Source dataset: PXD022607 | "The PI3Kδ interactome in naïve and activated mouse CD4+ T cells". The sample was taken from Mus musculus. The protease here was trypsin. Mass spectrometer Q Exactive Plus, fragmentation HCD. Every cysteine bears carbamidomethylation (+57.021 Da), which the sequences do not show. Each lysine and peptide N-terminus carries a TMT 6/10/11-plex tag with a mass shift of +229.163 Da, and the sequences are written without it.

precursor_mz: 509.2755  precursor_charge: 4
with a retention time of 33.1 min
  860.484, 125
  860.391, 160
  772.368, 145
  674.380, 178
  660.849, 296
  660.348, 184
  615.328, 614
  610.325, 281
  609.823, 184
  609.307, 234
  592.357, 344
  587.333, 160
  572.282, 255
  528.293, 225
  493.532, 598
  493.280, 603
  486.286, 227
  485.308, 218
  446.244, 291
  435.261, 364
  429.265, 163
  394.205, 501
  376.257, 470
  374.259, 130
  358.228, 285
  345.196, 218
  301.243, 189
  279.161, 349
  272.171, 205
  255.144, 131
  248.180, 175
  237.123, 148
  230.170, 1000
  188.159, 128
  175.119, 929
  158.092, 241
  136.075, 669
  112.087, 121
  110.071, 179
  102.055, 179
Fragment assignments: y1 = 175.119, y5^2 = 435.261, y7^2 = 528.293, y8^2 = 609.823, y9^2 = 660.348, b1 = 358.228, b2 = 429.265, b3 = 486.286, b4 = 615.328, y1-NH3 = 158.092, a4 = 587.333, imm. E = 102.055, imm. H = 110.071, imm. R-NH3 = 112.087, imm. Y = 136.075, cleaved tag = 230.170, y8^2+i = 610.325, y9^2+i = 660.849
Suggested sequence: QAGEVTYADAHKER isolated at M+1, 90%
Modified residues: only the fixed ones
Chemical formula: C82[13C]8H143N23[15N]2O28
Calculated monoisotopic mass: 2032.0743 Da
Explained intensity: 52%
Bonds covered: 9 of 13